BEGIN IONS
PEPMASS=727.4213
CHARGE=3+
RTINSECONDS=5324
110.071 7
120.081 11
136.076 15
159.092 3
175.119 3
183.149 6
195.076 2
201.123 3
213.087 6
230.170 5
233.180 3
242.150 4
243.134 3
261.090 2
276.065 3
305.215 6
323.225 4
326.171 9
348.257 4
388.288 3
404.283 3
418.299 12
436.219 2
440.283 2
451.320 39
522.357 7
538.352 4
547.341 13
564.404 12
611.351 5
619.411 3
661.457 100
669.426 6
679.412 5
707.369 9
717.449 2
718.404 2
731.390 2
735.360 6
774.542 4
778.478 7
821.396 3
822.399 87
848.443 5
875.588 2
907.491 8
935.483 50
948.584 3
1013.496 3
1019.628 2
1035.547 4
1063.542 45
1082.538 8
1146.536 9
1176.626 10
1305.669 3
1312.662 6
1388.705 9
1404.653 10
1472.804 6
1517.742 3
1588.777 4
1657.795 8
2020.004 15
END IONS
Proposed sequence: [TMTpro]-IEC[Carbamidomethyl]DIQLETIPLK[TMTpro] (confident)
Molecular formula: C85[13C]14H168N18[15N]4O29S
Theoretical neutral mass: 2179.2419 Da
Mass error: +0.1 ppm
Share of listed intensity explained: 65%
Observed mass: 2179.242 Da
Order not fixed by the main ion series: none
Matched peaks: 451.320 [y1]; 564.404 [y2]; 661.457 [y3]; 774.542 [y4]; 875.588 [y5]; 418.299 [b1]; 547.341 [b2]; 707.369 [b3]; 822.399 [b4]; 935.483 [b5]; 1063.542 [b6]; 1176.626 [b7]; 1305.669 [b8]; 1388.705 [b9-H2O]; 907.491 [a5]; 1035.547 [a6]; 242.150 [IQ internal]; 243.134 [LE internal]; 276.065 [C[Carbamidomethyl]D internal]; 305.215 [intact tag]

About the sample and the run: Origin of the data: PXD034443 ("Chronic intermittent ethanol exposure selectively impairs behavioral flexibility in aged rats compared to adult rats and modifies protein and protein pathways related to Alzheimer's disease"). The sample originates from Rattus norvegicus. Experimental condition: material: hippocampus; time: aged (70 weeks old at start); tmt mix: ethanol gavage and water gavage rats; fraction: 1. Proteins were proteolysed with trypsin. Instrument for these spectra: Q Exactive HF.